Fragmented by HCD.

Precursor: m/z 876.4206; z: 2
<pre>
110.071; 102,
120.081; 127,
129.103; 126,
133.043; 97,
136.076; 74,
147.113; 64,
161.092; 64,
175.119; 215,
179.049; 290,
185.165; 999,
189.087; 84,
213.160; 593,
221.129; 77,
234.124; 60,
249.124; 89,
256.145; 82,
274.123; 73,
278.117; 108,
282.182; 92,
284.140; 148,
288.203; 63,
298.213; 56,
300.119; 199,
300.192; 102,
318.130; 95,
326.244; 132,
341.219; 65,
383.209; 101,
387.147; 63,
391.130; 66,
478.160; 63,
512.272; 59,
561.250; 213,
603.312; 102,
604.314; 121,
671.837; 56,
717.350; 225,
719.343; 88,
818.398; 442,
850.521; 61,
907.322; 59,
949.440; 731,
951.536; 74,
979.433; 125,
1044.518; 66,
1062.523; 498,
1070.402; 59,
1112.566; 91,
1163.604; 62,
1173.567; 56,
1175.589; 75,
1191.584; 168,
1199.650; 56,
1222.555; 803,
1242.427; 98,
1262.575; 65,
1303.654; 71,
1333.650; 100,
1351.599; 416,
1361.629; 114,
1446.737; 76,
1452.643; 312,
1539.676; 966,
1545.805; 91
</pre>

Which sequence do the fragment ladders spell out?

For precursor m/z 876.4206 and charge 2+: neutral mass 1750.827 Da.

y ions: C-terminus first, starting mass water plus a proton (19.018):
y1 179.049: +160.031 = C(+57.02)
y2 278.117: +99.068 = V
y4 561.250: +283.133 = a gap that fits P + W (order open)
y5 717.350: +156.100 = R
y6 818.398: +101.048 = T
y7 949.440: +131.042 = M
y8 1062.523: +113.083 = L/I
y9 1222.555: +160.032 = C(+57.02)
y10 1351.599: +129.044 = E
y11 1452.643: +101.044 = T
y12 1539.676: +87.033 = S
Remaining mass between the last y ion and MH+: 212.16 = a gap that fits L/I + V (order open)

In the b series, reading runs from the N-terminus and begins at a proton (1.007):
b2 213.160: +212.153 = a gap that fits L/I + V (order open)
b3 300.192: +87.032 = S
b? 1191.584: +891.392 = residues not identified by this step

Partial sequence: [212.153 Da]STEC[Carbamidomethyl]LMTR[283.133 Da]VC[Carbamidomethyl]. Any L could be I.

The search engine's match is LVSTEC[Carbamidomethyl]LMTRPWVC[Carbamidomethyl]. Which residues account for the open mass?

The gap of 212.153 is LV, calculated 212.152.
The gap of 283.133 is PW, calculated 283.132.
Its calculated mass is 1750.820 Da, and the precursor gives 1750.827.

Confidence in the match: 0.99
Matched peaks:
- 179.049: y1
- 278.117: y2
- 561.250: y4
- 717.350: y5
- 818.398: y6
- 949.440: y7
- 1062.523: y8
- 1222.555: y9
- 1351.599: y10
- 1452.643: y11
- 1539.676: y12
- 213.160: b2
- 300.192: b3
- 1191.584: b10
- 1044.518: y8-H2O
- 282.182: b3-H2O
- 512.272: b5-H2O
- 1173.567: b10-H2O
- 185.165: a2
- 161.092: internal ST-CO
- 189.087: internal ST
- 256.145: internal PW-CO
- 274.123: internal C[Carbamidomethyl]L
- 284.140: internal PW
- 300.119: internal STE-H2O
- 318.130: internal STE
- 383.209: internal PWV
- 391.130: internal TEC[Carbamidomethyl]
- 478.160: internal STEC[Carbamidomethyl]
- 133.043: immonium C(cam)